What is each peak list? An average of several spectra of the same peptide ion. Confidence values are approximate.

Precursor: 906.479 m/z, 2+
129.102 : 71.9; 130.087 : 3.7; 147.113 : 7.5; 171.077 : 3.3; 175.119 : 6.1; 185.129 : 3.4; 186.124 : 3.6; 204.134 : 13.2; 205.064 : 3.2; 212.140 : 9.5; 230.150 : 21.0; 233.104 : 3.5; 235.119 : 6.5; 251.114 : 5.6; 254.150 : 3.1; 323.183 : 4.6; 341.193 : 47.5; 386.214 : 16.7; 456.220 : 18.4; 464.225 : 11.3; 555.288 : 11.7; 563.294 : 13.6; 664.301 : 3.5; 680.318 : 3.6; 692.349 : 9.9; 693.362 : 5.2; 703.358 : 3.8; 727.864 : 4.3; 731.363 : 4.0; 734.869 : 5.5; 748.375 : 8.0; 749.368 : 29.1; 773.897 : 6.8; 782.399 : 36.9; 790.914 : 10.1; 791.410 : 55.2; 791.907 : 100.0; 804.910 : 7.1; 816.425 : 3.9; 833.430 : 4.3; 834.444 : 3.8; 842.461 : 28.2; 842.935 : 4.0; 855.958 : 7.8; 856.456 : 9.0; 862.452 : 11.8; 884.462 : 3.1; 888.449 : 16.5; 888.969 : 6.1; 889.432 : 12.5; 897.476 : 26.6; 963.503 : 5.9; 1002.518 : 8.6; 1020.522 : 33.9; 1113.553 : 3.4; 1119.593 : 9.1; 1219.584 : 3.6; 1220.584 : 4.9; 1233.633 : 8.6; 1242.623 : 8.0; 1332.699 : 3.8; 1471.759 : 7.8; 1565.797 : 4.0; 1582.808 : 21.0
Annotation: y15++ at 791.907, y1-H2O at 129.102, y3 at 341.193, y10 at 1020.522, y7 at 749.368, p-H2O++ at 897.476, b2 at 230.150, y15 at 1582.808, y4 at 456.220, int(PH[+15.9949]VNV) at 563.294, y2 at 204.134, y8 at 862.452, y5 at 555.288, int(PH[+15.9949]VN) at 464.225, y6 at 692.349, b2-H2O at 212.140, y11 at 1119.593, y16++ 13C at 856.456, y12 at 1233.633, y10-H2O at 1002.518, b14 at 1471.759, y16++ at 855.958, y1 at 147.113, b15++ at 804.910, y9 at 963.503, int(PH[+15.9949]) at 251.114, y14-NH3++ at 734.869, b6 at 693.362, y3-H2O at 323.183, b16++ at 833.430, y7-H2O at 731.363, y13 at 1332.699, y1-NH3 at 130.087, y2-H2O at 186.124
Ranked matches:
* TKPH[+15.9949]VNVGTIGHVDHGK | 95%
* TKP[+15.9949]HVNVGTIGHVDHGK | 5%
Positional isomers that this scan does not fully resolve.
Modified residues: oxidation on H4
Backbone bonds with an ion: 15 of 16
Order not fixed by the main ion series: P3-H4

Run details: In terms of species, the sample is from Escherichia coli. MS2 fragmentation method: HCD.